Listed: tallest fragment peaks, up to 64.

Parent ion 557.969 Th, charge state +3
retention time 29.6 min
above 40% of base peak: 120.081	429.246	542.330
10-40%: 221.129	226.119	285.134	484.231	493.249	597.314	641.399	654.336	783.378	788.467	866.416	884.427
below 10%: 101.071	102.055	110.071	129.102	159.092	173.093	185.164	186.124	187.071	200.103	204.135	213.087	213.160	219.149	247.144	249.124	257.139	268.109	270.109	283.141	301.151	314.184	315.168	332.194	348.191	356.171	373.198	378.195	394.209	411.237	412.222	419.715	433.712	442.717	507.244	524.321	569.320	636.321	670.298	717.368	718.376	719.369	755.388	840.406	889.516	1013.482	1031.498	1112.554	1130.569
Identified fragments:
- y2 +GK, 204.135
- y3 +Q, 332.194
- y4 +P, 429.246
- y5 +L, 542.330
- y6 +V, 641.399
- y7 +F, 788.467
- y8 +T, 889.516
- b2 +FH, 285.134
- b3 +A, 356.171
- b4 +Q, 484.231
- b5 +L, 597.314
- b6 +G, 654.336
- b7 +E, 783.378
- b8 +T, 884.427
- b8 2+, 442.717
- b9 +F, 1031.498
- b10 +V, 1130.569
- y1-H2O, 129.102
- y2-H2O, 186.124
- y3-H2O, 314.184
- y3-NH3, 315.168
- y4-H2O, 411.237
- y4-NH3, 412.222
- b6-H2O, 636.321
- b8-H2O, 866.416
- b8-H2O 2+, 433.712
- b9-H2O, 1013.482
- b9-H2O 2+, 507.244
- b10-H2O, 1112.554
- a2, 257.139
- a5, 569.320
- a7, 755.388
- int VL-CO, 185.164
- int GE, 187.071
- int AQ, 200.103
- int VL, 213.160
- int FV-CO, 219.149
- int TF-CO, 221.129
- int PQ, 226.119
- int FV, 247.144
- int TF, 249.124
- int PQG, 283.141
- int TFV, 348.191
- Q immonium, 101.071
- E immonium, 102.055
- H immonium, 110.071
- F immonium, 120.081
Putative IDs: {"FHAQLGETFVLPQGK": "near certain, 99%"}
Chemical formula: C78H118N20O21
Intensity explained: 90%
Backbone bonds with an ion: 12 of 14
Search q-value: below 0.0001
From protein: Tryptophan--tRNA ligase (Celly_1422, F0RHY5)
Protein positions: 163-177
Organism: Cellulophaga lytica
Observed mass: 1670.885 Da
Residues whose order the peaks leave open: F1-H2, G14-K15

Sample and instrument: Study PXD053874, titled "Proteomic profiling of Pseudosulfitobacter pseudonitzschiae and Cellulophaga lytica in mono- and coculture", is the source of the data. The study's record names Cellulophaga lytica and Pseudosulfitobacter pseudonitzschiae. Sample conditions: material: cells from agar colonies; medium: RMAR agar (1.2% agar). Enzyme: trypsin. Instrument: Orbitrap Exploris 480; fragmentation: HCD.